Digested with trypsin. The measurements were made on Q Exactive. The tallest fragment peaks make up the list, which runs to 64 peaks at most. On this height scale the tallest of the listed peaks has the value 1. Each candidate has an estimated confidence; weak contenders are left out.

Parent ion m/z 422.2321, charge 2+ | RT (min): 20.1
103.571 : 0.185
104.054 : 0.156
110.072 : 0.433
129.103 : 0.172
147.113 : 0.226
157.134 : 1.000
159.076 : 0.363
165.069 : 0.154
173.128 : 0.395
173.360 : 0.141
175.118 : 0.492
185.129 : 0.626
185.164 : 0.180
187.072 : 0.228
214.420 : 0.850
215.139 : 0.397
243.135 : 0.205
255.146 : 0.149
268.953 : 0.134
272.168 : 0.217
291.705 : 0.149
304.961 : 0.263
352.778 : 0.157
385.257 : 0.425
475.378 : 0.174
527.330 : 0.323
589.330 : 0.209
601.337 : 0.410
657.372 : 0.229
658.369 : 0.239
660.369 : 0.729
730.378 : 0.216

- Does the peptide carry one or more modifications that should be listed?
  Nope.

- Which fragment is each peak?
  175.118 → y1
215.139 → a2
243.135 → b2
255.146 → y2-NH3
272.168 → y2
385.257 → y3
601.337 → y5
730.378 → y6

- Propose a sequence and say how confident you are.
  IETDIPR
ID confidence: 0.99

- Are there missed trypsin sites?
  None were missed.

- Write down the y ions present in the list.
  y1, y2, y3, y5 and y6.

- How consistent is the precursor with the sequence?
  Against the calculated m/z of 422.2322, the error is -0.2 ppm.